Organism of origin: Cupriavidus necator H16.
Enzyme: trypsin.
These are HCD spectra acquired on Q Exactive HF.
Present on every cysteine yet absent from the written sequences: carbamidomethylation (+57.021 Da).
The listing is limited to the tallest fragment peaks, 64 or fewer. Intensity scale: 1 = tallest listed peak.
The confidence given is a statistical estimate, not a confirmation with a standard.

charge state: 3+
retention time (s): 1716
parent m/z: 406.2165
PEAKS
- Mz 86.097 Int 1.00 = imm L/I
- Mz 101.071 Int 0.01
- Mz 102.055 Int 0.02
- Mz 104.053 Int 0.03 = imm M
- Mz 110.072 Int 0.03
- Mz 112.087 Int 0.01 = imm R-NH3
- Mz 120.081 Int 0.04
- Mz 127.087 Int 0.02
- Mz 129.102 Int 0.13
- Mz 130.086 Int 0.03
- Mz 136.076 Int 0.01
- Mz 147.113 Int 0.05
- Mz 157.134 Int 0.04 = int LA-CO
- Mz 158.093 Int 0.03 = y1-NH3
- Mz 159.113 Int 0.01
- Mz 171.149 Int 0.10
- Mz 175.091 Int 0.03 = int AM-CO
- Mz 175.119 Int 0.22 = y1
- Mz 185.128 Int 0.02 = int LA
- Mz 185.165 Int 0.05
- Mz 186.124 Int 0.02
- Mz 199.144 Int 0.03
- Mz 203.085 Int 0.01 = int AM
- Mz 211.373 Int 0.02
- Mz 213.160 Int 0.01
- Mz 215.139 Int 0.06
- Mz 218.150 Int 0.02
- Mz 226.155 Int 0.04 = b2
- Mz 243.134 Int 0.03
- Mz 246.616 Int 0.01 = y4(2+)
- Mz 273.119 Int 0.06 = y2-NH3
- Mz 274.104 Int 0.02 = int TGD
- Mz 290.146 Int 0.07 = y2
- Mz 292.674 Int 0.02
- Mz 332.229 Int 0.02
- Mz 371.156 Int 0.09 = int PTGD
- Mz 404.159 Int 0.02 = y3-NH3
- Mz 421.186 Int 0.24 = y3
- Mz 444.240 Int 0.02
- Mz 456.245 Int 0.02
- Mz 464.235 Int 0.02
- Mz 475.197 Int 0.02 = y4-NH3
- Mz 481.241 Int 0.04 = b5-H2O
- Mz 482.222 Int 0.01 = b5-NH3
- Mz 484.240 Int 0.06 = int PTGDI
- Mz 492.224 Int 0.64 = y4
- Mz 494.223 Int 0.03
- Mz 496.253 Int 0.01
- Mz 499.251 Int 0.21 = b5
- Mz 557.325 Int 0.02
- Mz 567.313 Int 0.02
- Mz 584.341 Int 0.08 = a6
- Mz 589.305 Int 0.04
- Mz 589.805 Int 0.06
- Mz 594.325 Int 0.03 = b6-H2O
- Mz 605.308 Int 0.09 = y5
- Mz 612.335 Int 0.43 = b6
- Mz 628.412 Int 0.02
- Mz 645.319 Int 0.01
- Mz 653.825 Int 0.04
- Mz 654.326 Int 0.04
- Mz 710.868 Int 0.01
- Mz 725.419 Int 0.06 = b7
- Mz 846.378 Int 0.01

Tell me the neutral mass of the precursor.
It is 1215.628 Da, since (m/z − 1.00728) × 3 gives that value.

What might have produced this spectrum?
KPTGDILAMDR
Posterior probability: 99%
Close rivals: none close

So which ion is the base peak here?
m/z 86.097 is identified as imm L/I, representing the immonium ion of leucine or isoleucine.

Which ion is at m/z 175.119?
The identity of the m/z 175.119 peak is y1: the last residue (R), charge 1+.

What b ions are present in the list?
b2, b5, b6 and b7.